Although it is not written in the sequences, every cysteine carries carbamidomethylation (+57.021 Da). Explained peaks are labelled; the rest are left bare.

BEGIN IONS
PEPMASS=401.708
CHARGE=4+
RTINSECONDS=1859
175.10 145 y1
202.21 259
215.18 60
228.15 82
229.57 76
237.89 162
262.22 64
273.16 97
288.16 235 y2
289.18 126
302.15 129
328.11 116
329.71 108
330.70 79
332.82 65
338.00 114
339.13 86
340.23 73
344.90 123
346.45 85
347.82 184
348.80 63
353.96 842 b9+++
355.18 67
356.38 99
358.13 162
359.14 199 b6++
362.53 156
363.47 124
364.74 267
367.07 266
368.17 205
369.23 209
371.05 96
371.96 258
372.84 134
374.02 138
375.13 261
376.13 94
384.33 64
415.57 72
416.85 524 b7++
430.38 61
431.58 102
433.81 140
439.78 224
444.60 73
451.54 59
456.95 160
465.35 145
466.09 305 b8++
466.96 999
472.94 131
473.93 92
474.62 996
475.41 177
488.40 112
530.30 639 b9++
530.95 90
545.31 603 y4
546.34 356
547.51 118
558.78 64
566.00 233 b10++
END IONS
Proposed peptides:
  NRCKGTDVQAWIR [confident, 99%]
Elemental formula: C67H110N24O20S; Theoretical neutral mass: 1602.8049 Da; Intensity explained: 29%; Taxon: Gallus gallus

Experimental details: The origin of the sample is Gallus gallus. Recorded for this sample: strain: Lohmann Tradition laying hens; material: egg vitelline membrane; time: 28 days storage; treatment: storage at 4 °C. Protease used: trypsin. Spectrometer: LTQ Orbitrap Velos. Expect fragment mass errors of up to 0.5 m/z.